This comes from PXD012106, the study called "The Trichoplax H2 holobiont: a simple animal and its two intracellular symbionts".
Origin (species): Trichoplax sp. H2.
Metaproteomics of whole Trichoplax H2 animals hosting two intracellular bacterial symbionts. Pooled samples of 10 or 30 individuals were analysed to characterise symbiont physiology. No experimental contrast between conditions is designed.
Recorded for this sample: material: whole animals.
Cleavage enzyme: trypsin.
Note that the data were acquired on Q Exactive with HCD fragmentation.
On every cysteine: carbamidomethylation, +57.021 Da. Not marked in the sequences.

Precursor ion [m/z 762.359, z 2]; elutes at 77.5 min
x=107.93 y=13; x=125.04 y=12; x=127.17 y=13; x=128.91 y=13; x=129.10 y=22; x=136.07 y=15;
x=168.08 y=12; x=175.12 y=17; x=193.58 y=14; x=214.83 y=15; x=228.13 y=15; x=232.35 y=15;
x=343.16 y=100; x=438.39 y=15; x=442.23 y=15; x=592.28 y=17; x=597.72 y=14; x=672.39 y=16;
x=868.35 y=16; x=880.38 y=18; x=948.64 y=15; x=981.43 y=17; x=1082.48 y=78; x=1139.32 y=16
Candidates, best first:
1. LNDVTTSNSSMAAGR (secure, 99%)
Elemental formula: C59H102N20O25S | Share of listed intensity explained: 54% | Cleavages seen: 7 of 14 | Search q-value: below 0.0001 | Protein match: Vesicle transport v-SNARE N-terminal domain-containing protein (TRIADDRAFT_62044, B3SCN9) | Protein positions: 90-104 | Measured neutral mass: 1522.703 Da
Fragment annotation: y1 at 175.12, b2 at 228.13, b3 at 343.16, b4 at 442.23, y6 at 592.28, y9 at 880.38, y10 at 981.43, y11 at 1082.48